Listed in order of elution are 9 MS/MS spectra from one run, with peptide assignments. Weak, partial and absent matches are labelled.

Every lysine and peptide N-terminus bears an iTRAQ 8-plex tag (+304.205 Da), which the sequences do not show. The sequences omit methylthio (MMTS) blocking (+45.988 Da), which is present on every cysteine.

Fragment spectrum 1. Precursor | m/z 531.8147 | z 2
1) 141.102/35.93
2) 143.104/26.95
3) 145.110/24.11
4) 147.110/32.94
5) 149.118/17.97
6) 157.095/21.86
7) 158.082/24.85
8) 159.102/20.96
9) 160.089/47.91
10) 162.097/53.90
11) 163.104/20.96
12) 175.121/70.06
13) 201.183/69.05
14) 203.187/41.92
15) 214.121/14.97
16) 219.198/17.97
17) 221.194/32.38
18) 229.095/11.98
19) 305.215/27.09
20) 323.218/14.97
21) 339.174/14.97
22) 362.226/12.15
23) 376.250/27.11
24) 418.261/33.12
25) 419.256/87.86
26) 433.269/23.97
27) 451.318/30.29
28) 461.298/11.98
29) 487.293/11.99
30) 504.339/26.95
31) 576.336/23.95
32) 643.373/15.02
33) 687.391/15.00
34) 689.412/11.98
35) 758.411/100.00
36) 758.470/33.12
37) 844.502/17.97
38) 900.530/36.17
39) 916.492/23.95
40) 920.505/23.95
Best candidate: AAELQAR, probability 0.35
Measured neutral mass: 1061.615 Da
Fragment assignments: {"175.121": "y1", "487.293": "y4", "687.391": "y6", "376.250": "b1", "576.336": "b3", "689.412": "b4", "305.215": "whole tag"}

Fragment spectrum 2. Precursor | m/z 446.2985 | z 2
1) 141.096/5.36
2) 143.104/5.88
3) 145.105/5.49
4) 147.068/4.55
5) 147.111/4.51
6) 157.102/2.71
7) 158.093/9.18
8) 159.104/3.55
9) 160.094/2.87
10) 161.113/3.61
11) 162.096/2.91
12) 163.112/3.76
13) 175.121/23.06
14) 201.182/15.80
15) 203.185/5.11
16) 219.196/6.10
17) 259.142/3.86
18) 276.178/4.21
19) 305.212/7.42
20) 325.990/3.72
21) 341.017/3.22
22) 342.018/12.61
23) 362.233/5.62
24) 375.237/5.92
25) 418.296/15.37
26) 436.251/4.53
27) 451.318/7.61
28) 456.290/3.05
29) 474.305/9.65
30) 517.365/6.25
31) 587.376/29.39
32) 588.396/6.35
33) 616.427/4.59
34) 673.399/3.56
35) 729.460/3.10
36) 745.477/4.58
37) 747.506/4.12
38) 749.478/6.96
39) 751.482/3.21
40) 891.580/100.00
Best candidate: not identified
Measured neutral mass: 890.582 Da

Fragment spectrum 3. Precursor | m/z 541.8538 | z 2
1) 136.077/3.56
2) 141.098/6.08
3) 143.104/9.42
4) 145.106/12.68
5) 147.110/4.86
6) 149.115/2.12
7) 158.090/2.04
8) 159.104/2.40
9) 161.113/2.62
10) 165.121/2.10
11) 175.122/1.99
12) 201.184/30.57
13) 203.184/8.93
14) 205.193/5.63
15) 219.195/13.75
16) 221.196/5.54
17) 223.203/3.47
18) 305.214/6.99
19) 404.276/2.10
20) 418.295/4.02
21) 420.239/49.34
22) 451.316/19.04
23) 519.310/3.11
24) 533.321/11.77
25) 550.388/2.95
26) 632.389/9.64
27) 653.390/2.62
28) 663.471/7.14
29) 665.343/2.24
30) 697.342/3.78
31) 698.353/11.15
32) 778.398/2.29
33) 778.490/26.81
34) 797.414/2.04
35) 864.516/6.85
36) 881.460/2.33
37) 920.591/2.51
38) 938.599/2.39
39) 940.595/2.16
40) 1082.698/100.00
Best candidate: unidentified
Measured neutral mass: 1081.693 Da

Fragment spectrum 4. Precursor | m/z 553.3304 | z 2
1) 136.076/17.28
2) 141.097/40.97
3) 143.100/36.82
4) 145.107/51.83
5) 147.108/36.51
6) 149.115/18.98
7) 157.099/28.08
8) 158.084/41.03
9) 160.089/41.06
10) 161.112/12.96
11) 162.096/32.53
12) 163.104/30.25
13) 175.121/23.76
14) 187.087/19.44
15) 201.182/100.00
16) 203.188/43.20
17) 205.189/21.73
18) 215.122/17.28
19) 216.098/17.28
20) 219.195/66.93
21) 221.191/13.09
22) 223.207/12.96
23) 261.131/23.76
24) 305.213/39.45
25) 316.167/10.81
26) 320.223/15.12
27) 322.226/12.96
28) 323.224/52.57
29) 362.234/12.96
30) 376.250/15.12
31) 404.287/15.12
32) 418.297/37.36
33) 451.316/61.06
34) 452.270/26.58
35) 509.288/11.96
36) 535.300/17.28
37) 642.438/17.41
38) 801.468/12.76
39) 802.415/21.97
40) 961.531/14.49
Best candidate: no peptide assigned
Measured neutral mass: 1104.646 Da

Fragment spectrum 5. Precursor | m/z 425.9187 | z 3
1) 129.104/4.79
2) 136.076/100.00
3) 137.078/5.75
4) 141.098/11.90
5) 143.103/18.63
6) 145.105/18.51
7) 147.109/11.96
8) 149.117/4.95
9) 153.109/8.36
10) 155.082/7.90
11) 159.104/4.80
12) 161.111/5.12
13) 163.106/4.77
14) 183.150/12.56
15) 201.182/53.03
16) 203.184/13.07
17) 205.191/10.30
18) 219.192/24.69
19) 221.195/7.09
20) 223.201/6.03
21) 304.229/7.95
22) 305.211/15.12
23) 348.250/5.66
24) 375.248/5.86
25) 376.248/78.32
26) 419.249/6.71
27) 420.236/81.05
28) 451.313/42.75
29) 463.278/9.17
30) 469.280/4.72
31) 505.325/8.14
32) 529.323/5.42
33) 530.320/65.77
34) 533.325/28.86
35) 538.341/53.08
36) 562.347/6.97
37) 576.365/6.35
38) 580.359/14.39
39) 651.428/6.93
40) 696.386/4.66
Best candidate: not identified
Measured neutral mass: 1274.734 Da

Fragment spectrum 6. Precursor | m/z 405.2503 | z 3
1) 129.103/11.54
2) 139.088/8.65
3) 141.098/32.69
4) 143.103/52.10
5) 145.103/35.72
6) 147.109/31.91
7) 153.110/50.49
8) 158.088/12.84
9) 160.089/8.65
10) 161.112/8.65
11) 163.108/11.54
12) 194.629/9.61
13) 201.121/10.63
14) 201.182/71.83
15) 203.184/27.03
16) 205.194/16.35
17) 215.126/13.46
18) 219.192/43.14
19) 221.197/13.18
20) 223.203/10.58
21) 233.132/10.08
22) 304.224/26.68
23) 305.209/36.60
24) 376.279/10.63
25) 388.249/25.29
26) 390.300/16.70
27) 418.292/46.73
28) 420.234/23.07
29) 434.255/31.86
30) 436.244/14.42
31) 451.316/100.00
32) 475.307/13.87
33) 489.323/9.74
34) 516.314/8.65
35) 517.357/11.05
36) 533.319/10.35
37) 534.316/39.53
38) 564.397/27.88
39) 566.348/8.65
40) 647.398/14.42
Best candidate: unidentified
Measured neutral mass: 1212.729 Da

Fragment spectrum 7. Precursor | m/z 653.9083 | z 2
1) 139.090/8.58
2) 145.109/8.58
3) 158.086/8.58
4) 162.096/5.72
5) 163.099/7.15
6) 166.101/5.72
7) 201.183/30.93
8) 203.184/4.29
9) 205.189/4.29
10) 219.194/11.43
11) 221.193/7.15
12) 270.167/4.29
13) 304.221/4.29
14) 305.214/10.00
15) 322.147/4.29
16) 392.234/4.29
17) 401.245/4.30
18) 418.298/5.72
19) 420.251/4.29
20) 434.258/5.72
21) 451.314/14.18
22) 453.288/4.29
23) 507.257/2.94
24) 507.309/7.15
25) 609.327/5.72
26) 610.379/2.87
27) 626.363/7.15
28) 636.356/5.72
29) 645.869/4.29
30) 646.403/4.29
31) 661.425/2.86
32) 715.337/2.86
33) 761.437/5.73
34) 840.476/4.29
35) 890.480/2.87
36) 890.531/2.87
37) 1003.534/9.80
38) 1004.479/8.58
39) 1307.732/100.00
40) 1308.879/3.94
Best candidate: unidentified
Measured neutral mass: 1305.802 Da

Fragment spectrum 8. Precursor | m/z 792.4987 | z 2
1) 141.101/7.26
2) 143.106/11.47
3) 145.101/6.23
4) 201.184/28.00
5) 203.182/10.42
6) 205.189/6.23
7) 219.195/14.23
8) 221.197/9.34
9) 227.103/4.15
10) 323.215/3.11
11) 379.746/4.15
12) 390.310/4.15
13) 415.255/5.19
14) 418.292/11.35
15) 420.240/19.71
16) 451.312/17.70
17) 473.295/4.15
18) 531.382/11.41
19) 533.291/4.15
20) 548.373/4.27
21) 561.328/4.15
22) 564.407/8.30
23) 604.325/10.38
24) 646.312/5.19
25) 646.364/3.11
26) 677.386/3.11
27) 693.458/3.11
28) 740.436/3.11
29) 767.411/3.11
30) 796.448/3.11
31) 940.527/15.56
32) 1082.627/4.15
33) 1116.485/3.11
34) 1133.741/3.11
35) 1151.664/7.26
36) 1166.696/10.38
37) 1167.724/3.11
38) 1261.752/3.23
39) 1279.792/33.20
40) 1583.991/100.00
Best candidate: none found
Measured neutral mass: 1582.983 Da

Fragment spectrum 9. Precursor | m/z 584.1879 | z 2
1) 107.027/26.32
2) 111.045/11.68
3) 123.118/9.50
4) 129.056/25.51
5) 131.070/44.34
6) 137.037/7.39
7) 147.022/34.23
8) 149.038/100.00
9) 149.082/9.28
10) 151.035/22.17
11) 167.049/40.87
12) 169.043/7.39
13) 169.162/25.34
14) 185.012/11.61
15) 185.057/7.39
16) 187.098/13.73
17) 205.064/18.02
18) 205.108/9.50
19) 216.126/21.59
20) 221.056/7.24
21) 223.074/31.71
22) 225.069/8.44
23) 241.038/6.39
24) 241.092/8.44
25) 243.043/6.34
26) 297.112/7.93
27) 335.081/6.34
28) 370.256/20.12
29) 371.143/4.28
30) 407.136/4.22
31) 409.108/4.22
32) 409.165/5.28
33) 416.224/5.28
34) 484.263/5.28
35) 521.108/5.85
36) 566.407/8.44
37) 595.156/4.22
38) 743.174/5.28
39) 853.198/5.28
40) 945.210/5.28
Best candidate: unidentified
Measured neutral mass: 1166.361 Da

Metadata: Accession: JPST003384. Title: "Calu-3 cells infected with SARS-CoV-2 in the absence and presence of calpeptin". The sample derives from Homo sapiens. Conditions of this sample: strain: Calu-3; material: cells. Proteins were subjected to digestion with trypsin. The measurements were made on TripleTOF 5600.